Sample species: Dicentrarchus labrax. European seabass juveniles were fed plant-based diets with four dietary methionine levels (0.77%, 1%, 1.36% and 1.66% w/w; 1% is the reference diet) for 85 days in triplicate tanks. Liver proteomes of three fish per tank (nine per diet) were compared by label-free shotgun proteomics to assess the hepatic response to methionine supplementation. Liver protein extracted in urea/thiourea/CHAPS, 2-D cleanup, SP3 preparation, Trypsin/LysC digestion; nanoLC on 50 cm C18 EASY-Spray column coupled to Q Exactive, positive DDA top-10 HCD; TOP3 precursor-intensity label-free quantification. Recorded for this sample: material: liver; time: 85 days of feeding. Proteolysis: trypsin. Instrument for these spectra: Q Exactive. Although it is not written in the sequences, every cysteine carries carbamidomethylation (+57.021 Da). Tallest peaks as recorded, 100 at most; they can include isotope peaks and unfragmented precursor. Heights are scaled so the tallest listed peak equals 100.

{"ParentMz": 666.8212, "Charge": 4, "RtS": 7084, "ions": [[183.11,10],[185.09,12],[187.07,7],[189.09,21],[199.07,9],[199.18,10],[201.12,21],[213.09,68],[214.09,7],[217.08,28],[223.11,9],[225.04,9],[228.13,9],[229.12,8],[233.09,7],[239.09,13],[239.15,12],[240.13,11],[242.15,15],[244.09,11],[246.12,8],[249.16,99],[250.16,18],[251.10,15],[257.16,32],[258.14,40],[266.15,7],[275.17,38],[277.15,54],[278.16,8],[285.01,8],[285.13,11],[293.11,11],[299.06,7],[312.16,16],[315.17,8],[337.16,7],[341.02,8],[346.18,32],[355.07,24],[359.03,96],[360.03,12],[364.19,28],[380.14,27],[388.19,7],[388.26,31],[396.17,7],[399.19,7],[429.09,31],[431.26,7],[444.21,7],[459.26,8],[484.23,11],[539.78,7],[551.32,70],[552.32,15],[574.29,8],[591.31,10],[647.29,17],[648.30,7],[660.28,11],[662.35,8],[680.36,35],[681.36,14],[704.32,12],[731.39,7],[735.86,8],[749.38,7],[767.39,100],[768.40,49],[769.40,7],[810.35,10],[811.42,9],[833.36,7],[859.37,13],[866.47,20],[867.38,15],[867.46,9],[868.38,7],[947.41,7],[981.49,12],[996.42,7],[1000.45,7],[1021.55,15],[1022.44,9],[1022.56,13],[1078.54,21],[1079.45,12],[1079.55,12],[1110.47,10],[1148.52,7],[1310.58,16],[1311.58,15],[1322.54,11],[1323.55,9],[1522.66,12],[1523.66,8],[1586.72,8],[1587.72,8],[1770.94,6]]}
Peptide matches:
  IYSLNEGYAQHFYPDVSEYLQK - 0.99
PTMs: none | Elemental formula: C124H174N28O38 | Theoretical neutral mass: 2663.2544 Da | Matched intensity: 51% | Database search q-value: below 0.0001 | Protein match: Fructose-1,6-bisphosphatase 1 (fbp1b, A0A8C4GRA8) | Protein's organism: Dicentrarchus labrax | Precursor neutral mass: 2663.256 Da | Residues whose order the peaks leave open: I1-Y2, L4-N5, E6-Y13, Q21-K22
Ion assignments: y6 = 767.39; a2 = 249.16; y4 = 551.32; b2 = 277.15; y6 13C = 768.40; y2-NH3 = 258.14; y2 = 275.17; y5 = 680.36; y2-H2O = 257.16; b3-H2O = 346.18; y3 = 388.26; b3 = 364.19; int SEY = 380.14; y9 = 1078.54; y7 = 866.47; a2 13C = 250.16; int PDV = 312.16; y4 13C = 552.32; y5 13C = 681.36; y8 = 981.49; y9 13C = 1079.55; int AQHF = 484.23; b5 = 591.31; y7 13C = 867.46; b4-H2O = 459.26; b13 13C = 1587.72; y5-H2O = 662.35; b2 13C = 278.16; int SLN = 315.17; b13 = 1586.72; b5-NH3 = 574.29; y9 2+ = 539.78; int AQH = 337.16; int SLNE = 444.21; y6-H2O = 749.38; y6 13C2 = 769.40; int PDVS = 399.19